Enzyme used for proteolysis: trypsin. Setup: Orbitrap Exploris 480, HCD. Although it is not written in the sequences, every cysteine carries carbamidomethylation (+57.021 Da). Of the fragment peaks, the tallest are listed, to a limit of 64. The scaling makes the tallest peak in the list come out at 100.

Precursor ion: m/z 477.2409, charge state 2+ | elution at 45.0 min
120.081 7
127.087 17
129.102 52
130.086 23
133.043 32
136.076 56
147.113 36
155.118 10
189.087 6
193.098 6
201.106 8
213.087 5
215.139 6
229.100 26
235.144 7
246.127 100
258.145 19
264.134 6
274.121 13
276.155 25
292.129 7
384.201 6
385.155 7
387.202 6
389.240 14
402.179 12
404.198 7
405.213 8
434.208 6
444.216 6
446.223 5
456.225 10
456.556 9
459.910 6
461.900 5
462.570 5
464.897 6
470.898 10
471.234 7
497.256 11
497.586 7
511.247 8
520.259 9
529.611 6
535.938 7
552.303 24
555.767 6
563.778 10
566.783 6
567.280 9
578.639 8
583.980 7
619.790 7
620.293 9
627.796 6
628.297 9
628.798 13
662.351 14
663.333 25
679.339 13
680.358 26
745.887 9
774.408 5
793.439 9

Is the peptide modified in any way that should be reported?
Modifications to report: none.

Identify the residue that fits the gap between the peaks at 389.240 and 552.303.
The residue mass of tyrosine (Y) is 163.063, which matches the gap of 163.063.

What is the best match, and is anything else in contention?
CLQYLEK (99%)

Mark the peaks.
y_1-H2O = 129.102, y_1-NH3 = 130.086, a_1 = 133.043, imm. Y = 136.076, y_1 = 147.113, a_2 = 246.127, y_2-H2O = 258.145, int QY-CO = 264.134, b_2 = 274.121, y_2 = 276.155, int QY = 292.129, b_3-NH3 = 385.155, y_3 = 389.240, b_3 = 402.179, int LQY = 405.213, y_4 = 552.303, y_5-H2O = 662.351, y_5-NH3 = 663.333, y_5 = 680.358, y_6 = 793.439